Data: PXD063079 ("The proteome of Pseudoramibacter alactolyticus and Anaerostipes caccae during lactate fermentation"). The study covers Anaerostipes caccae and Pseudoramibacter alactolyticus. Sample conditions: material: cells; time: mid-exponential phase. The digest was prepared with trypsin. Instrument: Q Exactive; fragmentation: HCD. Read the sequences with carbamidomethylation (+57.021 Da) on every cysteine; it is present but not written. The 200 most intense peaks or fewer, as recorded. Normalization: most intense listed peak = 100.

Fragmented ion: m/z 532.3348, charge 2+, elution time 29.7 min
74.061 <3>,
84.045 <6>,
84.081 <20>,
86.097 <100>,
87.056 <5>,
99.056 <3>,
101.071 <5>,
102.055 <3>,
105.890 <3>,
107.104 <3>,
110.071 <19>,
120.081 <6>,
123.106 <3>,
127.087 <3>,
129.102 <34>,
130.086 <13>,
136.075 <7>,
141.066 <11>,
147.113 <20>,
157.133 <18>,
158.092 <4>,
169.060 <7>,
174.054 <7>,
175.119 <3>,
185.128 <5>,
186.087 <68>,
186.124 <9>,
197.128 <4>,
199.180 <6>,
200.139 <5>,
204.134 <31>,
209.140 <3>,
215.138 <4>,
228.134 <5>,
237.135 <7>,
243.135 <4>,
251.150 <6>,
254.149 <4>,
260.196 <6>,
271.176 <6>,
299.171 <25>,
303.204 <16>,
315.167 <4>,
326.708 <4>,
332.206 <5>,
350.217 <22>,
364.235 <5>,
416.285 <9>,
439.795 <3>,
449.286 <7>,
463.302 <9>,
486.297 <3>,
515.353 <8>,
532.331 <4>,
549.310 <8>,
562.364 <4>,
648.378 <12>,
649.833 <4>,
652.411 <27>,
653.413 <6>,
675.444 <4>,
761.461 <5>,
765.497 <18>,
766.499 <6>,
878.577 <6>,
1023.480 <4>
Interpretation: ANIIHVIVGK, 0.99
PTMs: none
Molecular formula: C49H86N14O12
Calculated monoisotopic mass: 1062.6550 Da
Mass error: +0.1 ppm
Explained intensity: 80%
Backbone bonds with an ion: 8 of 9
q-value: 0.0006
Protein match: Large ribosomal subunit protein uL1 (rplA, E6MHT0)
Taxon: Pseudoramibacter alactolyticus
Neutral mass: 1062.655 Da
Order not shown by the fragments: A1-N2
Fragment ions:
- y(1), 147.113
- y(2), 204.134
- y(3), 303.204
- y(4), 416.285
- y(5), 515.353
- y(6), 652.411
- y(6)++, 326.708
- y(7), 765.497
- y(8), 878.577
- y(8)++, 439.795
- b(2), 186.087
- b(3), 299.171
- b(5), 549.310
- b(6), 648.378
- b(7), 761.461
- y(1)-H2O, 129.102
- y(1)-NH3, 130.086
- y(2)-H2O, 186.124
- b(2)-NH3, 169.060
- a(2), 158.092
- a(3), 271.176
- precursor++, 532.331
- internal NI-CO, 200.139
- internal HV-CO, 209.140
- internal NI, 228.134
- internal HV, 237.135
- internal IH, 251.150
- internal IHV, 350.217
- internal IIH, 364.235
- internal HVIV, 449.286
- internal IIHV, 463.302
- K-NH3 immonium, 84.081
- L/I immonium, 86.097
- N immonium, 87.056
- H immonium, 110.071
- y(6) iso1, 653.413
- y(7) iso1, 766.499